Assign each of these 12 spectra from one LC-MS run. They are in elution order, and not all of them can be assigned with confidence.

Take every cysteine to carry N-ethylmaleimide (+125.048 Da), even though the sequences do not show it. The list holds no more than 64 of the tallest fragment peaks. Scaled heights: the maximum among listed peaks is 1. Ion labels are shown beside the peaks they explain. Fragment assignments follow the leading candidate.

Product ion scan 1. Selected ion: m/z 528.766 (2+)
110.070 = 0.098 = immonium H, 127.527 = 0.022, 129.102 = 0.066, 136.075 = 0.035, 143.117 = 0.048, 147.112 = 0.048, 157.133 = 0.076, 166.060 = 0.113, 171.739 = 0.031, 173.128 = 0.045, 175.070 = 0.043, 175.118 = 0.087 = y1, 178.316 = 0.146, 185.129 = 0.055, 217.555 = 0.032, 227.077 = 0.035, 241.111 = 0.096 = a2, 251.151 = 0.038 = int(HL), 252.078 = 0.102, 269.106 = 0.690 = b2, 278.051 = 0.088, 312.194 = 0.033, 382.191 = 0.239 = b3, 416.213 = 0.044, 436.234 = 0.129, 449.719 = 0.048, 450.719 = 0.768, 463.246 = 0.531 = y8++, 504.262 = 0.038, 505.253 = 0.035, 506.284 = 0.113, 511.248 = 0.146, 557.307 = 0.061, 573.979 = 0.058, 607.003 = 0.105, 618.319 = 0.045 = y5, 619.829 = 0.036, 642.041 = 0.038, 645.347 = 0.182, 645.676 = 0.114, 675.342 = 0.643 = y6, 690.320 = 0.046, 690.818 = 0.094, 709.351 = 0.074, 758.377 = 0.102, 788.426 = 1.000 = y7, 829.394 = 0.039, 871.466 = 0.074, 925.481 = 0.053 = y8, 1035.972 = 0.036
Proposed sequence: MHLGENTVR
Conf.: 99%
Share of listed intensity explained: 51% | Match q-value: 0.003 | Neutral mass: 1055.517 Da | Stretches of unproven order: E5-V8

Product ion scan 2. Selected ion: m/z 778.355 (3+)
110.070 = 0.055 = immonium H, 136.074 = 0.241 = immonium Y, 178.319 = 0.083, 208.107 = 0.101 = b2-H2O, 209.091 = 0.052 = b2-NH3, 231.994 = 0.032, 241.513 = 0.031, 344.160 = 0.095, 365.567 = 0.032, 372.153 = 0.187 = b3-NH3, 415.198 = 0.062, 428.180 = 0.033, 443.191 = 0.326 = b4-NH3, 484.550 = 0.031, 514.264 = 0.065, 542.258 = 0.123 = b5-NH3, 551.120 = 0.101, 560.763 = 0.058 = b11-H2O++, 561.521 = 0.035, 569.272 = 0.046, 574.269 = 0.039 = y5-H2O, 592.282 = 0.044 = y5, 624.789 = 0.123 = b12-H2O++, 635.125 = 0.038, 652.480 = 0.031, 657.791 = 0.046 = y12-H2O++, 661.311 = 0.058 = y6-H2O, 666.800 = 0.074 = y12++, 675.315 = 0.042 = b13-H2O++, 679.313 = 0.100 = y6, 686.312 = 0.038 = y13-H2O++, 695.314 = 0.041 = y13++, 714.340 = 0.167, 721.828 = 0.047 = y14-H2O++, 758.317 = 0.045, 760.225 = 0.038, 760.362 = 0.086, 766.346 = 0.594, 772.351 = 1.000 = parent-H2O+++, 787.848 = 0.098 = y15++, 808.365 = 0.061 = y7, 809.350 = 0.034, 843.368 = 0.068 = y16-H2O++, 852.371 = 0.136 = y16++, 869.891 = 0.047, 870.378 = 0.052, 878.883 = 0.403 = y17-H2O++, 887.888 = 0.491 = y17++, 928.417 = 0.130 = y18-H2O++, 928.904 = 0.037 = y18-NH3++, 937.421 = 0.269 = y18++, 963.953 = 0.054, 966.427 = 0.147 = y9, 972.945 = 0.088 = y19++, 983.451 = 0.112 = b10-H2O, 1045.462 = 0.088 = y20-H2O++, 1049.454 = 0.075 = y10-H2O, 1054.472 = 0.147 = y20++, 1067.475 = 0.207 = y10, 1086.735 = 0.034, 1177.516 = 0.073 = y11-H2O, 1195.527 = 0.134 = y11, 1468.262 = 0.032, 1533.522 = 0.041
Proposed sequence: QPYAVAENAGHQTSAESW(+15.99)GTGR
Conf.: 70%
Neutral mass: 2332.043 Da

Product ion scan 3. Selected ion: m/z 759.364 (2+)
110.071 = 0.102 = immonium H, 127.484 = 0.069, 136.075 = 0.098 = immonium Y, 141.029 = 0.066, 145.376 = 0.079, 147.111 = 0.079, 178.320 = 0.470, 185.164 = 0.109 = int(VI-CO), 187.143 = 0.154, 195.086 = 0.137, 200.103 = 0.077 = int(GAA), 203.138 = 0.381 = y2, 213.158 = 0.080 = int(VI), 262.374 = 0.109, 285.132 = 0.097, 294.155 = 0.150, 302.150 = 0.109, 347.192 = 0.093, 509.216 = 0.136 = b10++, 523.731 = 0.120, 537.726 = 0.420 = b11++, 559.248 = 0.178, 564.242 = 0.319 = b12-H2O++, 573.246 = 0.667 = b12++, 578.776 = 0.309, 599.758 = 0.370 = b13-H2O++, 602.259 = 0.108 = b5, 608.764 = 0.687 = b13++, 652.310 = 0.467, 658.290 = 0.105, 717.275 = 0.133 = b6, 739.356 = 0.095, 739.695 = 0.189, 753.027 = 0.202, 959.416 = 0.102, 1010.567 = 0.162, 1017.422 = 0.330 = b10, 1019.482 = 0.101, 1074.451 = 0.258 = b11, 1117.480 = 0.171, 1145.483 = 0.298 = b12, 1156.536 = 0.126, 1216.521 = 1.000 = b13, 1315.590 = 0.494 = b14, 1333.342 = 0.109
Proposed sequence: TYHAEDGSGVGAAVIA
Conf.: 90%
Share of listed intensity explained: 60% | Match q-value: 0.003 | Neutral mass: 1516.713 Da | Stretches of unproven order: T1-E5, G7-V10, I15-A16

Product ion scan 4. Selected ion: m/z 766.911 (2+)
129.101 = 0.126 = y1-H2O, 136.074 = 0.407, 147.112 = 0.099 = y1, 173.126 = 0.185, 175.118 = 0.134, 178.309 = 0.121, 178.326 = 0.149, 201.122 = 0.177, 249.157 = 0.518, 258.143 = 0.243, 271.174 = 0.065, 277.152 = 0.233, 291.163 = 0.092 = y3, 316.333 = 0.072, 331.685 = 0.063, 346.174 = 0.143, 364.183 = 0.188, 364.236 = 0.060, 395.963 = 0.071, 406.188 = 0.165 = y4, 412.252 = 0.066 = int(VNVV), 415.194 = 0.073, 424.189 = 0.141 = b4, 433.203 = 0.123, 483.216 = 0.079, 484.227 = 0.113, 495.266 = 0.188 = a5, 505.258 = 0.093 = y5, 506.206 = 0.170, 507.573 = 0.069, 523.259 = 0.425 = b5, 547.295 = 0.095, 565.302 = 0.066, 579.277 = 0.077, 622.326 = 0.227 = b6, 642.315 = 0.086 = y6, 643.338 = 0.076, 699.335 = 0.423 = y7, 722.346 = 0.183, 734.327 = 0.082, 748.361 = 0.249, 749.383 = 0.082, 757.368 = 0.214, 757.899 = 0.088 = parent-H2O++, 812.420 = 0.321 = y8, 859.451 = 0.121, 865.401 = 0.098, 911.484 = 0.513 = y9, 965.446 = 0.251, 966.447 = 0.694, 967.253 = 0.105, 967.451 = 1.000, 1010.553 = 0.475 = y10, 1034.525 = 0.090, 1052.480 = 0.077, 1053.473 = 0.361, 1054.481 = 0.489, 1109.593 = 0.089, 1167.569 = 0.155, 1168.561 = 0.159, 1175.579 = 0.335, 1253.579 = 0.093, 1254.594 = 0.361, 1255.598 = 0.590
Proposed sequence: GH(+15.99)VNVVVIGHVDSGK
Conf.: 70%
Neutral mass: 1531.807 Da

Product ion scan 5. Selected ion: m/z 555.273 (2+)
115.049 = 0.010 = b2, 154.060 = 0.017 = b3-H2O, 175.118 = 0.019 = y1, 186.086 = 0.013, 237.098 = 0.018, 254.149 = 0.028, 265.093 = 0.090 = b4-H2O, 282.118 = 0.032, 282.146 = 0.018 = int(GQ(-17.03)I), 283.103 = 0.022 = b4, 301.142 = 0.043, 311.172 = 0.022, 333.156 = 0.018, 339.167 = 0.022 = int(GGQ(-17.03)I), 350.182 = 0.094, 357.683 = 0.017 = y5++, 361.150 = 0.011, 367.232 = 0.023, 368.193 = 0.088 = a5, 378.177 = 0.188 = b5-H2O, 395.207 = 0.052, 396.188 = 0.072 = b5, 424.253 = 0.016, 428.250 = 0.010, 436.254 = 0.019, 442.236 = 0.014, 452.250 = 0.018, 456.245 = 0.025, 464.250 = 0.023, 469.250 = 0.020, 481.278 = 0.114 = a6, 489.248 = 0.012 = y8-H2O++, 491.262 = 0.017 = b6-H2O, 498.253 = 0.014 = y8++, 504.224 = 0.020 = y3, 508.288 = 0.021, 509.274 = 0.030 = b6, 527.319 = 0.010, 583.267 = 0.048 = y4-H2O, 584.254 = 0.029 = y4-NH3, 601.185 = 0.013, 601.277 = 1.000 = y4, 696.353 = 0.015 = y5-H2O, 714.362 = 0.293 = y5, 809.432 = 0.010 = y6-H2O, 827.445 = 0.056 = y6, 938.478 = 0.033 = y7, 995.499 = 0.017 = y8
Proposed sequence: GGGQ(-17.03)IIPTCR
Conf.: 75%
Neutral mass: 1108.531 Da

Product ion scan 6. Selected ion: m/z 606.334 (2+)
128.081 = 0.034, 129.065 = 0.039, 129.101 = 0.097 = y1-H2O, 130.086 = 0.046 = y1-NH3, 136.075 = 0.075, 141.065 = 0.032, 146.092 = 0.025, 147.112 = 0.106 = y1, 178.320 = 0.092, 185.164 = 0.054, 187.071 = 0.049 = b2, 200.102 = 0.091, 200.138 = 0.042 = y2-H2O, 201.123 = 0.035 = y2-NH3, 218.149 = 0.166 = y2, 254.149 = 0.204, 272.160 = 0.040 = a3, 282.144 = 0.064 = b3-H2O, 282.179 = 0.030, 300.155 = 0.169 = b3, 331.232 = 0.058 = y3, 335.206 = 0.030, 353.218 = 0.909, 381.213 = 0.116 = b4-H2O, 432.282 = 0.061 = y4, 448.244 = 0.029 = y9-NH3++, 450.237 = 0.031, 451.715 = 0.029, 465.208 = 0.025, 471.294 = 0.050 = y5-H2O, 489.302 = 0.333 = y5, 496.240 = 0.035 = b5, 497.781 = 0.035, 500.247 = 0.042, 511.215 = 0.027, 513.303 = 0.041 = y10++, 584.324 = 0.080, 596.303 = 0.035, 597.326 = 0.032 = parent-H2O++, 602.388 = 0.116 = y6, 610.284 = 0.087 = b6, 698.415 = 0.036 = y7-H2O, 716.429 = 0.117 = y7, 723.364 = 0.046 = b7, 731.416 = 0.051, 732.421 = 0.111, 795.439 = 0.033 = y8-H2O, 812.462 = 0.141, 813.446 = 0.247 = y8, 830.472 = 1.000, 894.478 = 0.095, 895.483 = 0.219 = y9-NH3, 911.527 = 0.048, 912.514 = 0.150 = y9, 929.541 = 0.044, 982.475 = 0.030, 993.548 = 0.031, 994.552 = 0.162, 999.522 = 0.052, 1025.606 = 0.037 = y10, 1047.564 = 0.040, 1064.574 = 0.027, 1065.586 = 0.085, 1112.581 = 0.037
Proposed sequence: ADLVN(-17.03)NLGTIAK
Conf.: 60%
Neutral mass: 1210.653 Da

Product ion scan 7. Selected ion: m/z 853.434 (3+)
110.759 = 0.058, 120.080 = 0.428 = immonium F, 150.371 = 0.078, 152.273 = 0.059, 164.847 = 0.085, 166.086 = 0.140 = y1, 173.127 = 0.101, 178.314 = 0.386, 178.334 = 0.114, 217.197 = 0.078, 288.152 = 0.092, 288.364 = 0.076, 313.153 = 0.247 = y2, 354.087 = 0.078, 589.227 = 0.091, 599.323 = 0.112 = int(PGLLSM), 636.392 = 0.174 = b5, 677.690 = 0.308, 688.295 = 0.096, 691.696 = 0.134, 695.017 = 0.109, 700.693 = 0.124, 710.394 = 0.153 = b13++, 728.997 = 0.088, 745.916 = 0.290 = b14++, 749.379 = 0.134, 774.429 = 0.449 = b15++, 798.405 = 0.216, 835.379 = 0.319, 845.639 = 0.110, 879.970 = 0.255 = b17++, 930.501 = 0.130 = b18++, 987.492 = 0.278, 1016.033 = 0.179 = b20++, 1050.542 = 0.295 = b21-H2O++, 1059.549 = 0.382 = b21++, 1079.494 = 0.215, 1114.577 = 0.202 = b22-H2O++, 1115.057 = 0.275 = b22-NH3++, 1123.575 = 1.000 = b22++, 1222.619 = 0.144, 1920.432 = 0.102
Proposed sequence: LRHTKPGLLSMANAGPNTNGSQFF
Conf.: 90%
Share of listed intensity explained: 56% | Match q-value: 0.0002 | Neutral mass: 2557.280 Da | Stretches of unproven order: L1-K5, P6-N13, P16-N17, N19-G20

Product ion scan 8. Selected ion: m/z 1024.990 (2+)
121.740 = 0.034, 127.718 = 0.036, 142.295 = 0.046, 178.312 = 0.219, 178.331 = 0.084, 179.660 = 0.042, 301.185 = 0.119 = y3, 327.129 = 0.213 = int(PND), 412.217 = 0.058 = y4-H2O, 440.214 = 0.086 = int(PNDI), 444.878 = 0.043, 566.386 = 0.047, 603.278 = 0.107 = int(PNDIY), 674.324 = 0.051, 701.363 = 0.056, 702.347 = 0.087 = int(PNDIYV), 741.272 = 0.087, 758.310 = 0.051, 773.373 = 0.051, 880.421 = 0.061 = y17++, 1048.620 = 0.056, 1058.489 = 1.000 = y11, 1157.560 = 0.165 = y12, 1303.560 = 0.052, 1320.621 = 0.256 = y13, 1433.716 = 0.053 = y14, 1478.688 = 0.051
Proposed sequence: AFAPNDIYVPAGNTGMEPGK
Conf.: 90%
Share of listed intensity explained: 69% | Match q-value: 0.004 | Neutral mass: 2047.965 Da | Stretches of unproven order: A1-A3, P4-D6, P10-E17, P18-K20

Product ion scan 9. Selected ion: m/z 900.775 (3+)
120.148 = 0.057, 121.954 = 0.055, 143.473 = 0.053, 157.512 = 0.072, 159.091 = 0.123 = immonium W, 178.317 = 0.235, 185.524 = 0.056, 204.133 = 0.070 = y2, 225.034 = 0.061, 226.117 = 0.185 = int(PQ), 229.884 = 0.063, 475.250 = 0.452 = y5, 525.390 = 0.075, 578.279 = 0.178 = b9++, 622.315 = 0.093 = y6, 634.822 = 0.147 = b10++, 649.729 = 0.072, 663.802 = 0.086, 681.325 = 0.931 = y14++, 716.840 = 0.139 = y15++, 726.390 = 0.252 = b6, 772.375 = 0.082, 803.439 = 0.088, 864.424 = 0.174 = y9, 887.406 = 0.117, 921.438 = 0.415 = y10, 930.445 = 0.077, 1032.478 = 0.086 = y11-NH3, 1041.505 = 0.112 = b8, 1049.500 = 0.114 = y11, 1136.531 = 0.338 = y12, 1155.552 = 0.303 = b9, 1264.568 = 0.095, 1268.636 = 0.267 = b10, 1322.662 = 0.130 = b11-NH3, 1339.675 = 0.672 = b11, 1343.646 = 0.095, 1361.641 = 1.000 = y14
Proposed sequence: INHTLFWENLAPQSQGGGQFPSSGK
Conf.: 99%
Share of listed intensity explained: 81% | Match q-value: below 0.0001 | Neutral mass: 2699.303 Da | Stretches of unproven order: I1-F6, W7-E8, P12-Q13, G17-Q19, P21-S23, G24-K25

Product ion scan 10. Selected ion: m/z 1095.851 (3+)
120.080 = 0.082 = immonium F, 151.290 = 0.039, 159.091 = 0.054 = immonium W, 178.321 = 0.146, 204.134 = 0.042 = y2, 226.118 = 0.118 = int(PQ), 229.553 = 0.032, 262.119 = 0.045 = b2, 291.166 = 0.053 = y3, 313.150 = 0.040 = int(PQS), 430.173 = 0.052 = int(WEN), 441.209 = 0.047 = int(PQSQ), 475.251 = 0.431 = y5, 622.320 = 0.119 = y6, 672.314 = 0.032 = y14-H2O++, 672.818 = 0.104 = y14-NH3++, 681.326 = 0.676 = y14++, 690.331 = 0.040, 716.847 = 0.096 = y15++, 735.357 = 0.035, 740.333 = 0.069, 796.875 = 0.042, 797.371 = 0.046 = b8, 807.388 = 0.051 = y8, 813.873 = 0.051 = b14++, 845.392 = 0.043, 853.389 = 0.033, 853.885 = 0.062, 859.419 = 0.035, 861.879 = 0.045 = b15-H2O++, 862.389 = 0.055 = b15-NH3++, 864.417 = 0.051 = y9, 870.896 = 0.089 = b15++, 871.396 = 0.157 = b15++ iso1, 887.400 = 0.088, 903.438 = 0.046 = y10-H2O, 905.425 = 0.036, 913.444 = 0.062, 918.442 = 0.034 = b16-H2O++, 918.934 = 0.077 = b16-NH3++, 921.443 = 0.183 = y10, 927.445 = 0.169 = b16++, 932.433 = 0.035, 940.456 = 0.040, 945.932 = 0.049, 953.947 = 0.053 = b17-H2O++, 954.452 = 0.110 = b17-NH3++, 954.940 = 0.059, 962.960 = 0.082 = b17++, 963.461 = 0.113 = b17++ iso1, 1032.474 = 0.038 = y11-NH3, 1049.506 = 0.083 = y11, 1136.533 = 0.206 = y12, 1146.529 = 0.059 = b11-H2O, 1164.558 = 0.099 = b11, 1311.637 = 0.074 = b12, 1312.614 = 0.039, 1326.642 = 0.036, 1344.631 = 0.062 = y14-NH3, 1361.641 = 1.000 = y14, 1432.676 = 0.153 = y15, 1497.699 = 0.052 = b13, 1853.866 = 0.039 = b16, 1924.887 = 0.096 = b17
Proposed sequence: FNGGGHINH(+15.99)TLFWENLAPQSQGGGQFPSSGK
Conf.: 65%
Also possible: FNGGGH(+15.99)INHTLFWENLAPQSQGGGQFPSSGK (5%)
Neutral mass: 3284.531 Da

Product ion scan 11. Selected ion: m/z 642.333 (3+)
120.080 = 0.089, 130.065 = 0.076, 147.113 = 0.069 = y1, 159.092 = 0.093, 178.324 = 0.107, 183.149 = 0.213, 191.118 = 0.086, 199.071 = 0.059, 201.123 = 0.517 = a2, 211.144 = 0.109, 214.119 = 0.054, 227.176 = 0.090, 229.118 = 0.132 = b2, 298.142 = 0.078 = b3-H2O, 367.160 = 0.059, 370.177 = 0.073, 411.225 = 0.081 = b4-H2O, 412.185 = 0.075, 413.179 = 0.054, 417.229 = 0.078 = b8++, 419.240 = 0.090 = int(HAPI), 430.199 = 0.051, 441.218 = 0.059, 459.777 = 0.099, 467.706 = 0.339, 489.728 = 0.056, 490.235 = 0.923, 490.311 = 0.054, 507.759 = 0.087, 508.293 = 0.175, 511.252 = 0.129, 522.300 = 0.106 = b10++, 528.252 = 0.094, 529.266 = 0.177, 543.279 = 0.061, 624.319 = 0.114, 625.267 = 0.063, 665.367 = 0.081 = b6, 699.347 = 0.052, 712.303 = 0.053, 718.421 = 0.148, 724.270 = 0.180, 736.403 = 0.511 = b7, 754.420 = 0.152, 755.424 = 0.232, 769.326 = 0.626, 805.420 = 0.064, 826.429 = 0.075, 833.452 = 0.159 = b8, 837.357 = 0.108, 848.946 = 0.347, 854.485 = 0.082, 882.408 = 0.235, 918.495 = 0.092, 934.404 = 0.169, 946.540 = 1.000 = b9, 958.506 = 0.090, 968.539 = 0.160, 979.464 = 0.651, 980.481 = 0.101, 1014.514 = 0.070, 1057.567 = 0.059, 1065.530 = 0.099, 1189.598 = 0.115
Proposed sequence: DLSLVHAPIPLGSCTM(+15.99)K at M+2
Conf.: 50%
Neutral mass: 1923.977 Da (M+2 peak)

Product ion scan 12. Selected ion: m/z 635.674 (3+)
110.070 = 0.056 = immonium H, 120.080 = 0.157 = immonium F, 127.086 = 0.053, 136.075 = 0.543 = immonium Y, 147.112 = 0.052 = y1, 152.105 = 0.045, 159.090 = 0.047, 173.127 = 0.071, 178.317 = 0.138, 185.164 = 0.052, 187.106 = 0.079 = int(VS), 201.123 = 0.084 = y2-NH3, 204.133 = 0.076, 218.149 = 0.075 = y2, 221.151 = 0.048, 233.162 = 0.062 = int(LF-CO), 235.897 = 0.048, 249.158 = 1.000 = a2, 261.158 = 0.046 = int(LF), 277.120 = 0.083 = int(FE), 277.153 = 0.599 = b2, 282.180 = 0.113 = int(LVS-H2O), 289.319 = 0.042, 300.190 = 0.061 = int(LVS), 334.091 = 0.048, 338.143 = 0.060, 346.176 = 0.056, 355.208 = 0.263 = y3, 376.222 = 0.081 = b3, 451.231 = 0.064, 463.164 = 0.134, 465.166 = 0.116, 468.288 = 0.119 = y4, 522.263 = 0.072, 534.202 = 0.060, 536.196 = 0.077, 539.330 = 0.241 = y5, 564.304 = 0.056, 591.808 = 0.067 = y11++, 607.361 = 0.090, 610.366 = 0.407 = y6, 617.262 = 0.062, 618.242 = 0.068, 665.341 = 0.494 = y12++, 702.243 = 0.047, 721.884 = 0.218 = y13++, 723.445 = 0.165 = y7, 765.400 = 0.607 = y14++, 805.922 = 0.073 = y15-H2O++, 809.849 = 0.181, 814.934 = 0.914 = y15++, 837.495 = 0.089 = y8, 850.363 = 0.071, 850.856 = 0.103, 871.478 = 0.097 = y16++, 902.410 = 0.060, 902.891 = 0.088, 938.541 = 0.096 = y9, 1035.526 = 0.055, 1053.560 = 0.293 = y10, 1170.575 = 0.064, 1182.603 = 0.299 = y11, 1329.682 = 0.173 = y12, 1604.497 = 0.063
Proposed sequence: YLVSLFEDTNLAAIHAK
Conf.: 99%
Share of listed intensity explained: 77% | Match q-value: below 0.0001 | Neutral mass: 1904.000 Da | Stretches of unproven order: none

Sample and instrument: Species listed for the study: Yarrowia lipolytica and Rhodotorula toruloides. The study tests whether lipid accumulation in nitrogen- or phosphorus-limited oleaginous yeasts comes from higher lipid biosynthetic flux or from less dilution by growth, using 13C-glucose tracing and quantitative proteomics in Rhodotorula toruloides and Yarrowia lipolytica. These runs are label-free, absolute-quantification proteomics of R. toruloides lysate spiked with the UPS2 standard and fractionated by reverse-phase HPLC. Sample details: strain: IFO0880; material: cells; method: label-free data-dependent acquisition, Orbitrap Fusion Lumos. Cleaved with trypsin. Fragmentation type: HCD.